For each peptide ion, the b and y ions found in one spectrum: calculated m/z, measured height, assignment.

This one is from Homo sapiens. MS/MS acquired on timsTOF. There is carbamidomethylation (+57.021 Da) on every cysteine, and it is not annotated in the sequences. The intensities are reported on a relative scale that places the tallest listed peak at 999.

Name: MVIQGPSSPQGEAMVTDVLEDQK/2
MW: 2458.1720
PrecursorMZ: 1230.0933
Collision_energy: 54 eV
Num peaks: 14
231.116 537 b2
275.171 899 y2
344.200 887 b3
472.259 437 b4
519.241 999 y4
529.280 899 b5
632.325 549 y5
731.393 587 y6
800.397 662 b8
947.468 475 y8
1046.536 262 y9
1177.577 599 y10
1248.614 524 y11
1512.719 812 b15

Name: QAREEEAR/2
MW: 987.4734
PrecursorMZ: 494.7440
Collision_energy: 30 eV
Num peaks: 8
246.156 349 y2
375.199 999 y3
504.241 445 y4
614.289 795 b5
633.284 614 y5
743.332 867 b6
789.385 662 y6
814.369 566 b7

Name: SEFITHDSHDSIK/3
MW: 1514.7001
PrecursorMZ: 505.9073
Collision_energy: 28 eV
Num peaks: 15
347.229 292 y3
364.150 314 b3
462.256 337 y4
469.720 752 y8++
520.244 999 y9++
576.786 836 y10++
599.315 236 y5
650.320 651 y11++
686.347 494 y6
715.341 376 b6
801.374 342 y7
830.368 219 b7
938.433 219 y8
1039.480 230 y9
1054.459 241 b9

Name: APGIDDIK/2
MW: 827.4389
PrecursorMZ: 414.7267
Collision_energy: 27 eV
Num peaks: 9
226.119 746 b3
260.197 682 y2
375.224 478 y3
454.230 711 b5
490.251 746 y4
569.257 310 b6
603.335 802 y5
660.356 999 y6
757.409 471 y7

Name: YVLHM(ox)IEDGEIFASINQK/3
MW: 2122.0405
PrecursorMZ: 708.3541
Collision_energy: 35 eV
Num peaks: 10
389.214 472 y3
513.282 867 b4
589.330 648 y5
660.367 670 y6
807.436 373 y7
920.520 999 y8
930.962 615 y16++
1017.471 439 b8
1049.563 494 y9
1203.535 516 b10

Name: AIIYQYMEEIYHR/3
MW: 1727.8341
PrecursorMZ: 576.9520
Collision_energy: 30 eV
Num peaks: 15
298.213 747 b3
423.709 540 y6++
475.241 603 y3
489.229 999 y7++
570.761 675 y8++
588.325 630 y4
634.790 621 y9++
716.322 576 y10++
717.368 297 y5
772.864 864 y11++
846.410 396 y6
977.451 792 y7
1140.514 369 y8
1141.523 378 b9
1268.573 387 y9

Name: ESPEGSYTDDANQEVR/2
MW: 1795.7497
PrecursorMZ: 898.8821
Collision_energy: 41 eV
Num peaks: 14
274.187 461 y2
403.230 941 y3
443.177 596 b4
500.199 951 b5
645.331 451 y5
716.369 999 y6
750.294 480 b7
831.396 365 y7
851.342 490 b8
946.422 586 y8
1047.470 509 y9
1210.533 893 y10
1297.566 327 y11
1354.587 230 y12

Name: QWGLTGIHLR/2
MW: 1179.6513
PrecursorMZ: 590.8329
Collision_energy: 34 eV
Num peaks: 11
315.145 125 b2
425.262 459 y3
538.346 295 y4
586.298 194 b5
595.367 215 y5
696.415 999 y6
756.404 176 b7
809.499 262 y7
866.521 379 y8
1006.547 131 b9
1052.600 158 y9

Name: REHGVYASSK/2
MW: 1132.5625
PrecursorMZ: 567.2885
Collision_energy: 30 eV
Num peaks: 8
286.151 605 b2
321.177 204 y3
555.277 189 y5
579.300 401 b5
711.367 227 y7
742.363 522 b6
813.400 340 b7
848.426 999 y8

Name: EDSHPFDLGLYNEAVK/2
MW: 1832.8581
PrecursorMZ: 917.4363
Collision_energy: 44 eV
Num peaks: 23
246.181 410 y2
317.218 329 y3
446.261 224 y4
469.168 999 b4
560.304 484 y5
566.221 59 b5
713.289 420 b6
723.367 278 y6
828.316 260 b7
836.451 196 y7
893.473 438 y8
941.400 319 b8
998.421 219 b9
1006.557 178 y9
1111.505 383 b10
1121.584 283 y10
1268.652 96 y11
1274.569 128 b11
1365.705 465 y12
1388.612 173 b12
1517.654 150 b13
1588.691 306 b14
1687.760 292 b15

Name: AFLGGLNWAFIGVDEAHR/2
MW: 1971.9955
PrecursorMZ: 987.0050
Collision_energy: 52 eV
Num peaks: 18
312.178 237 y2
332.197 406 b3
446.240 420 b5
512.258 484 y4
559.324 123 b6
627.284 329 y5
673.367 82 b7
726.353 392 y6
783.374 999 y7
859.446 237 b8
896.458 493 y8
930.483 465 b9
1043.527 516 y9
1077.552 132 b10
1114.564 297 y10
1300.643 91 y11
1414.686 132 y12
1461.753 150 b14

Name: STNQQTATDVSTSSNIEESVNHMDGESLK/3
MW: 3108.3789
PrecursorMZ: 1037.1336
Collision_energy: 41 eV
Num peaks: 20
431.188 680 b4
533.293 914 y5
559.247 574 b5
648.320 765 y6
660.295 755 b6
731.332 340 b7
794.370 819 y14++
832.380 542 b8
916.419 584 y8
947.406 425 b9
1030.462 924 y9
1032.463 999 y19++
1046.475 617 b10
1081.997 882 y20++
1133.507 500 b11
1139.511 839 y21++
1190.034 627 y22++
1216.563 617 y11
1225.553 372 y23++
1340.106 446 y25++